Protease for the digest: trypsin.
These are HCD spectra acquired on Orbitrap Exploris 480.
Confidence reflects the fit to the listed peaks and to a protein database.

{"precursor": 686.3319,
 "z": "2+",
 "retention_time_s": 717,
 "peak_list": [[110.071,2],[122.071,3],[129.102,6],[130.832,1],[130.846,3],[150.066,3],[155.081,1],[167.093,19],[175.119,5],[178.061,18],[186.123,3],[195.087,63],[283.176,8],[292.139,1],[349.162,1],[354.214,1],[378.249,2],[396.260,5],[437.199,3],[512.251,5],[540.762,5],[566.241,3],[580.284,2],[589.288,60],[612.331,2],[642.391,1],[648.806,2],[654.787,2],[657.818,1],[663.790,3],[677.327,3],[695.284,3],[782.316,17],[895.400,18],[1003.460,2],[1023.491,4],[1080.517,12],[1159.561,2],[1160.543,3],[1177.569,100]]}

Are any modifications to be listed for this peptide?
None to report.

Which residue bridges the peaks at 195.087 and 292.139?
Here the gap is 97.052, a match for proline (P) with its residue mass of 97.053.

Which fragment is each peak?
imm H (110.071), internal-PG (155.081), a2 (167.093), y1 (175.119), internal-GK (186.123), b2 (195.087), internal-PGK (283.176), b3 (292.139), b4 (349.162), internal-PGKL (396.260), y3 (437.199), y8++ (512.251), y9++ (540.762), y4 (566.241), y10-H2O++ (580.284), y10++ (589.288), internal-PGKLSE (612.331), y11-H2O++ (648.806), y11++ (657.818), precursor-H2O++ (677.327), y5 (695.284), y6 (782.316), y7 (895.400), y8 (1023.491), y9 (1080.517), y10-H2O (1159.561), y10-NH3 (1160.543), y10 (1177.569)

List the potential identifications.
GHPGKLSEEMMR
P(correct): 0.99
Runners-up: -

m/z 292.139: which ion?
m/z 292.139 represents b3, namely the first 3 residues (GHP), charge 1+.

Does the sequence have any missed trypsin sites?
1 missed: after K5.